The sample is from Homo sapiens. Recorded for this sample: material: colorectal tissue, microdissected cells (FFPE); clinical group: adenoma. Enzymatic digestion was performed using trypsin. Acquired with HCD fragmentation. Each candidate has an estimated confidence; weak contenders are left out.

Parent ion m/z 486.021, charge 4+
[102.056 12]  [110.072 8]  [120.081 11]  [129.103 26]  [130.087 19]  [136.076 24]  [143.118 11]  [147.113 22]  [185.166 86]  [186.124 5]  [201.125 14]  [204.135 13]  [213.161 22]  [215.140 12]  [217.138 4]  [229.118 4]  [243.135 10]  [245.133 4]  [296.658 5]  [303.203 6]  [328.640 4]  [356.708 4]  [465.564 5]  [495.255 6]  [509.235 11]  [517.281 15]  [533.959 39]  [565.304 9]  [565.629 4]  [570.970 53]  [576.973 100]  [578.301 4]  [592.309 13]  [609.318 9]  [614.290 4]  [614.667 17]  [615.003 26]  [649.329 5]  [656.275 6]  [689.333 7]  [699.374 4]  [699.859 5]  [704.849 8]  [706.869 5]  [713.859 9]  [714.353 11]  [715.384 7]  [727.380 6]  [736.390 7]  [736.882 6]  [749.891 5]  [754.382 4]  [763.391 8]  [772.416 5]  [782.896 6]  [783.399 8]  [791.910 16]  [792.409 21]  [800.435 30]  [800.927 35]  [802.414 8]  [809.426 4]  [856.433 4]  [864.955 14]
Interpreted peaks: {"y1 +K": 147.11, "y2 +G": 204.14, "y3 +V": 303.20, "y9^2+": 495.26, "y13^2+": 715.38, "y15^2+ +GI": 800.44, "y15^3+": 533.96, "y16^2+ +E": 864.96, "y16^3+": 576.97, "y17^3+ +I": 614.67, "b2 +VI": 213.16, "y1-H2O": 129.10, "y1-NH3": 130.09, "y2-H2O": 186.12, "y6-H2O": 699.37, "y13-NH3^2+": 706.87, "a2": 185.17, "int(LS)": 201.13, "int(IE-CO)": 215.14, "int(EV)": 229.12, "int(IE)": 243.14, "E immonium": 102.06, "y17^3+ isotope": 615.00}
Call: VIEGINRGLSNAEREVGK
Confidence: probable
Other contenders: none
Modifications: none; Molecular formula: C81H141N27O28; Share of listed intensity explained: 56%; Bonds covered: 8 of 17; Taxon: Homo sapiens; Neutral mass: 1940.055 Da; Order taken from the database: G4-I5, N6-L9, S10-E15